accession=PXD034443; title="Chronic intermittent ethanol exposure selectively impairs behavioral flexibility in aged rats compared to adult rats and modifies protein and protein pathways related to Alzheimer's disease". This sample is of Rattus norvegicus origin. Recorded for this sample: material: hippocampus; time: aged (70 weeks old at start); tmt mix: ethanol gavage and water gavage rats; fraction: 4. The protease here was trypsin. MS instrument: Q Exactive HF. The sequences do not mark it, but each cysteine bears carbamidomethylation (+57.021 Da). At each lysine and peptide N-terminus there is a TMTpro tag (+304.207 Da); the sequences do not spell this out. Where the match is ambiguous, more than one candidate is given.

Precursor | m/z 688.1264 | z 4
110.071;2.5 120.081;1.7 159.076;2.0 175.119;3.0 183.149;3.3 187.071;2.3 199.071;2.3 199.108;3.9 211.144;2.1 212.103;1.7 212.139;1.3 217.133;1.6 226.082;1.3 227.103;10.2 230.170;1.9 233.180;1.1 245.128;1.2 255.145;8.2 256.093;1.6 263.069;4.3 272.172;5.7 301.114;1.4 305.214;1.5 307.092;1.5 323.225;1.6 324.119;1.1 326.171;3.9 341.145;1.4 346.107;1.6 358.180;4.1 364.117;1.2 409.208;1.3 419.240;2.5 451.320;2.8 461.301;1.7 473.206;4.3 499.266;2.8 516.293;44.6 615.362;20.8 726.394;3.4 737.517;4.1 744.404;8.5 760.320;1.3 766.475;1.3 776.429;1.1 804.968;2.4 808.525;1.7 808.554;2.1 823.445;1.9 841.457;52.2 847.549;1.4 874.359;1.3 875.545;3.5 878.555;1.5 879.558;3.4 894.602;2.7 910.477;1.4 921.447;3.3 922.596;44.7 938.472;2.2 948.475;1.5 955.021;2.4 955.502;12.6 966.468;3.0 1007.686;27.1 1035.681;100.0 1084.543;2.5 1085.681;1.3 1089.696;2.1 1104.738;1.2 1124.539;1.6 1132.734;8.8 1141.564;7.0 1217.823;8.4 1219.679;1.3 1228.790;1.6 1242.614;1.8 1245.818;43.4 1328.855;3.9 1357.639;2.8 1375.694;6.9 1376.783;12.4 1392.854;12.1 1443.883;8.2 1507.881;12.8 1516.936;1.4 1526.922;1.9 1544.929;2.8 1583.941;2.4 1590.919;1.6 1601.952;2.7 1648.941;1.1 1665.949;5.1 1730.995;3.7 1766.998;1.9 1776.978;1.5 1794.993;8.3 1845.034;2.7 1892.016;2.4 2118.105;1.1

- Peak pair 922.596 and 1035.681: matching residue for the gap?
  gap=113.085; residue=leucine or isoleucine (L/I); residue mass=113.084

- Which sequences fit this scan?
  KANIPIM(ox)DTGENPEVPFPR [0.99]

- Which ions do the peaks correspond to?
  120.081 [F immonium], 159.076 [int(TG)], 175.119 [y1], 183.149 [int(IP-CO)], 187.071 [int(GE)], 199.108 [int(PE-CO)], 211.144 [int(IP)], 212.103 [int(NP)], 217.133 [int(PF-CO)], 227.103 [int(PE)], 245.128 [int(PF)], 255.145 [y2-NH3], 263.069 [int(M(ox)D)], 272.172 [y2], 301.114 [int(GEN)], 305.214 [whole tag], 326.171 [int(PEV)], 341.145 [int(ENP)], 346.107 [int(M(ox)DT-H2O)], 358.180 [int(PIM(ox))], 364.117 [int(M(ox)DT)], 419.240 [y3], 473.206 [int(PIM(ox)D)], 499.266 [y4-NH3], 516.293 [y4], 615.362 [y5], 726.394 [y6-H2O], 737.517 [b1], 744.404 [y6], 804.968 [b9^2], 808.554 [b2], 823.445 [y7-H2O], 841.457 [y7], 894.602 [a3], 922.596 [b3], 938.472 [y8-NH3], 955.021 [b12^2], 955.502 [y8], 1007.686 [a4], 1035.681 [b4], 1084.543 [y9], 1104.738 [a5], 1124.539 [y10-NH3], 1132.734 [b5], 1141.564 [y10], 1217.823 [a6], 1228.790 [b6-NH3], 1242.614 [y11], 1245.818 [b6], 1328.855 [b7-CH4SO], 1357.639 [y12], 1392.854 [b7], 1443.883 [b8-CH4SO], 1507.881 [b8], 1544.929 [b9-CH4SO], 1590.919 [b9-H2O], 1601.952 [b10-CH4SO], 1665.949 [b10], 1730.995 [b11-CH4SO], 1766.998 [a11], 1776.978 [b11-H2O], 1794.993 [b11], 1845.034 [b12-CH4SO], 1892.016 [b12-NH3], 2118.105 [b14-NH3]

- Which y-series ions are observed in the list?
  y1, y2, y3, y4, y5, y6, y7, y8, y9, y10, y11 and y12.

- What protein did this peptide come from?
  V-type proton ATPase 116 kDa subunit a 1 (Atp6v0a1, P25286), residues 74 to 92.

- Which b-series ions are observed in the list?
  b1, b2, b3, b4, b5, b6, b7, b8, b9, b10, b11 and b12.

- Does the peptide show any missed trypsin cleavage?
  1; cleavage was missed after K1.